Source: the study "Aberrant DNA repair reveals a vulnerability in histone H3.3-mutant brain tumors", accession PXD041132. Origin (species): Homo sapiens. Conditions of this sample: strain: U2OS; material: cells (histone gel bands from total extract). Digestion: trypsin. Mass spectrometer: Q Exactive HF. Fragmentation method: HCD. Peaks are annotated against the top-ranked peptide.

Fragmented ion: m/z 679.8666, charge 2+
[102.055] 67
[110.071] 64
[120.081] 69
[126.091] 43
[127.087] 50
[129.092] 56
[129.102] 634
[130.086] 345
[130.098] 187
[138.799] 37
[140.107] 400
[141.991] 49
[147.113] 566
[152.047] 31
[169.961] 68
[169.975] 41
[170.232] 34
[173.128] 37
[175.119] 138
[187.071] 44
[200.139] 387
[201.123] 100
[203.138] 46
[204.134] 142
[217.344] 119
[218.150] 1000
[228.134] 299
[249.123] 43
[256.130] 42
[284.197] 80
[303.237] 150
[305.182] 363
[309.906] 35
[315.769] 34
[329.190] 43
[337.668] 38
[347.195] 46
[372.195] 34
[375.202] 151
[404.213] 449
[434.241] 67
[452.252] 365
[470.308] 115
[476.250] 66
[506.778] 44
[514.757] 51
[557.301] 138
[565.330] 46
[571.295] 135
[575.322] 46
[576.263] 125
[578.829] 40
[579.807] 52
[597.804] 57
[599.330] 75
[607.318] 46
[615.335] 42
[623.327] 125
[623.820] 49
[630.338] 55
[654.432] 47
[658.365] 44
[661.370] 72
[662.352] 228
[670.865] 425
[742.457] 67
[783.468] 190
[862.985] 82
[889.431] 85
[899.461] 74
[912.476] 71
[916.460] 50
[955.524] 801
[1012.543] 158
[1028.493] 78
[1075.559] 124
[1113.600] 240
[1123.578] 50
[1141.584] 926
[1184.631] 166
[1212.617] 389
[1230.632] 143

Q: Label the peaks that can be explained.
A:
102.055	imm(E)
129.102	y1-H2O
130.086	y1-NH3
147.113	y1
173.128	a2
187.071	int(EG)
200.139	y2-H2O
201.123	b2
218.150	y2
347.195	y3
404.213	y4
470.308	b4
506.778	b9^2
514.757	y9-NH3^2
571.295	b10^2
576.263	y6
579.807	y10^2
597.804	b11-H2O^2
623.327	y11^2
654.432	b5
670.865	parent-H2O^2
783.468	b6
889.431	y8
955.524	b8
1012.543	b9
1028.493	y9-NH3
1123.578	b10-H2O
1141.584	b10
1184.631	a11
1212.617	b11

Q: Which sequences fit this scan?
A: LSIRK(+56.03)EGDGEAK
How sure: 90%
Other contenders: none found

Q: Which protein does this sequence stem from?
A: Succinyl-CoA:3-ketoacid coenzyme A transferase 1, mitochondrial (OXCT1, P55809), residues 282 to 293.

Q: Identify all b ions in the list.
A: b2, b4, b5, b6, b8, b9, b10 and b11.

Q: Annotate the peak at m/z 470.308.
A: The peak at m/z 470.308 is b4: the first 4 residues (LSIR), charge 1+.